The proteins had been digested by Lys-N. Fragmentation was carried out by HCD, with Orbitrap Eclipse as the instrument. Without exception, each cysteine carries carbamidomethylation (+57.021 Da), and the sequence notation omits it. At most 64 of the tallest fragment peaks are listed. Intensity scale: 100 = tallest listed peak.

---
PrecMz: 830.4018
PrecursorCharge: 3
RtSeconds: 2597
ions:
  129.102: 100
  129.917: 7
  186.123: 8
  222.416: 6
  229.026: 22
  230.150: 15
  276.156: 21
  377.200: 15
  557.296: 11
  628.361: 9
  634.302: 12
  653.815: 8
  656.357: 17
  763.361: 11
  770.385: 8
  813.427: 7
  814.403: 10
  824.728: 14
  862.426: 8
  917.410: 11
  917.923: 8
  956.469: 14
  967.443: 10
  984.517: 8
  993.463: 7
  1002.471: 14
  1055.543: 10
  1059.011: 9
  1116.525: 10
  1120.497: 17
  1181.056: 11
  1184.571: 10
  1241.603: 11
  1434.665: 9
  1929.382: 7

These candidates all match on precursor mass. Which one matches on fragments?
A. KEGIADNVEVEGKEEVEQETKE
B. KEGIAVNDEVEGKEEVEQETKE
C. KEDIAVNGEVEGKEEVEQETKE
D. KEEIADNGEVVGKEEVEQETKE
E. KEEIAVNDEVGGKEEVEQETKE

Answer C: KEDIAVNGEVEGKEEVEQETKE. b and y ions matched: 14 for A, 14 for B, 19 for C, 11 for D and 11 for E.

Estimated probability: 99%
Assigned peaks: y2 at 276.156 | y3 at 377.200 | y5 at 634.302 | y6 at 763.361 | y7 at 862.426 | y9 at 1120.497 | y12 at 1434.665 | y16++ at 917.410 | y18++ at 1002.471 | y19++ at 1059.011 | y20++ at 1116.525 | y21++ at 1181.056 | b5 at 557.296 | b6 at 656.357 | b9 at 956.469 | b10 at 1055.543 | b11 at 1184.571 | b12 at 1241.603 | b15++ at 814.403 | y18-H2O++ at 993.463 | a2 at 230.150 | precursor-NH3+++ at 824.728 | internal GK at 186.123